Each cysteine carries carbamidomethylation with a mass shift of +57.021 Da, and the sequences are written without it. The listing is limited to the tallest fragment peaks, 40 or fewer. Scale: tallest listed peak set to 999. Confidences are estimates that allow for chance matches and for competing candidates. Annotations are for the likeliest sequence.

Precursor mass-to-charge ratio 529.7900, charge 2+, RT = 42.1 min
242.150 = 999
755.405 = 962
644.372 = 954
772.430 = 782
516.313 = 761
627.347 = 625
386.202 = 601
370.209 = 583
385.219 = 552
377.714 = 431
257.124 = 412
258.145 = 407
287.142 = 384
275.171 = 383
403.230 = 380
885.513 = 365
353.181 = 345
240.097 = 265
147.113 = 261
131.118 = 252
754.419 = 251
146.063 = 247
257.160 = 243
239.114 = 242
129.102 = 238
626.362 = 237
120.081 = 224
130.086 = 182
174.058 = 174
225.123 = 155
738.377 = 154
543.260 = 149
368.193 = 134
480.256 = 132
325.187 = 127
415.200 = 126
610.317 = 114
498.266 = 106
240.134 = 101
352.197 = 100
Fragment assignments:
m/z 147.113: y1
m/z 275.171: y2
m/z 403.230: y3
m/z 516.313: y4
m/z 644.372: y5
m/z 772.430: y6
m/z 885.513: y7
m/z 174.058: b1
m/z 287.142: b2
m/z 415.200: b3
m/z 543.260: b4
m/z 129.102: y1-H2O
m/z 130.086: y1-NH3
m/z 257.160: y2-H2O
m/z 258.145: y2-NH3
m/z 385.219: y3-H2O
m/z 386.202: y3-NH3
m/z 627.347: y5-NH3
m/z 755.405: y6-NH3
m/z 146.063: a1
m/z 242.150: internal IQ
m/z 257.124: internal QQ
m/z 370.209: internal IQQ
m/z 498.266: internal QQIQ
Ranking:
  (+42.01)-MIQQIQQK 90%
Modified residues: acetylation on the N-terminus
Elemental formula: C45H79N13O14S
Backbone bonds with an ion: 7 of 7
Source protein: Protein AF-17 (MLLT6, P55198)
Residues: 970-977
Measured neutral mass: 1057.565 Da

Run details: In terms of species, the sample is from Homo sapiens. The data were collected using HCD fragmentation.